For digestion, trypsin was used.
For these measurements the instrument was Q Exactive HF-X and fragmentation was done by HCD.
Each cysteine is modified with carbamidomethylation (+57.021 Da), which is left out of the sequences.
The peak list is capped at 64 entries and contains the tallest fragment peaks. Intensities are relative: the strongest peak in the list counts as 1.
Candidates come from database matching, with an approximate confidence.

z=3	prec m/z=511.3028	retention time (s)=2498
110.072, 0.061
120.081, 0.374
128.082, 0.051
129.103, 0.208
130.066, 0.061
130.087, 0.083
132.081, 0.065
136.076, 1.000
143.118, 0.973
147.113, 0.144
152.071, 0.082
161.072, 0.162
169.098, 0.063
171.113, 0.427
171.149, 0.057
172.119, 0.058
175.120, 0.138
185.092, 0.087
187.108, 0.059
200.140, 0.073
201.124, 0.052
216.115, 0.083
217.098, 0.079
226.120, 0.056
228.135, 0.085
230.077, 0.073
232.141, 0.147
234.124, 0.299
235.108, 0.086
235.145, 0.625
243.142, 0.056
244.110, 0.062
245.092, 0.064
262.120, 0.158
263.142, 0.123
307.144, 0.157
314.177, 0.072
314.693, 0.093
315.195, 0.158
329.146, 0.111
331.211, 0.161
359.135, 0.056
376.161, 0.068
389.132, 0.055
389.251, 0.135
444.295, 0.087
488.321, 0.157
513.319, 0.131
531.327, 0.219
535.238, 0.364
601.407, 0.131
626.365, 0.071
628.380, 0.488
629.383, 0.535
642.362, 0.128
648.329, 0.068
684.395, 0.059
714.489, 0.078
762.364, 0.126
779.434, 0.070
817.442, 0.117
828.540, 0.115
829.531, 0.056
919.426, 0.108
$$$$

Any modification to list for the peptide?
Negative.

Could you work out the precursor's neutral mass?
1530.887 Da, where the mass equals 3 times (m/z − 1.00728).

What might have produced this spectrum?
YVVDNLNLIVNKK
Chance of being right: 0.99

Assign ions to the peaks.
129.10 = y1-H2O, 130.09 = y1-NH3, 136.08 = Y immonium, 147.11 = y1, 235.15 = a2, 263.14 = b2, 329.15 = int(VDN), 389.25 = y3, 488.32 = y4, 601.41 = y5, 684.40 = b12-H2O(2+), 714.49 = y6, 828.54 = y7